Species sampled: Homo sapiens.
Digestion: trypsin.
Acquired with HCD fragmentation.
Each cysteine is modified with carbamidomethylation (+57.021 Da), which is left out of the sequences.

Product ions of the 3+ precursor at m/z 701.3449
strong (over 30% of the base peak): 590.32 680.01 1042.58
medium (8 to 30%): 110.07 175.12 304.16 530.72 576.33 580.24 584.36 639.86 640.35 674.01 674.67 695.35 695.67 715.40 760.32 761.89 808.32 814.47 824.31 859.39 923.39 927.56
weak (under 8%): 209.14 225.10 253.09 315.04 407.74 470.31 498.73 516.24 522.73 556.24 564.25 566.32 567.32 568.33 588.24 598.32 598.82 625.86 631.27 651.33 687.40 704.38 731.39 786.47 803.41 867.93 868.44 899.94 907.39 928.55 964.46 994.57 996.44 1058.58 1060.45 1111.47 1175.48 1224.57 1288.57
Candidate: RSLINMVLDHVEDM(+15.99)EER
Confidence: 0.99
Chemical formula: C86H144N26O31S2
Calculated mass: 2100.9932 Da
Observed mass: 2101.013 Da
Order not shown by the fragments: R1-I4, M14-E15
Fragment annotation:
110.07	immonium H
175.12	y1
225.10	int DH-CO
253.09	int DH
304.16	y2
407.74	b7^2
470.31	b4
498.73	y8-CH4SO^2
516.24	y4-CH4SO
530.72	y8^2
556.24	y9-CH4SO^2
567.32	b5-NH3
580.24	y4
584.36	b5
588.24	y9^2
590.32	b10^2
631.27	y5-CH4SO
639.86	b11^2
680.01	prec-CH4SO^3
687.40	a6
695.35	prec-H2O^3
695.67	prec-NH3^3
704.38	b12^2
715.40	b6
760.32	y6-CH4SO
761.89	b13^2
786.47	a7
814.47	b7
824.31	y6
859.39	y7-CH4SO
899.94	b15^2
923.39	y7
927.56	b8
964.46	b16^2
996.44	y8-CH4SO
1042.58	b9
1060.45	y8
1111.47	y9-CH4SO
1175.48	y9
1224.57	y10-CH4SO
1288.57	y10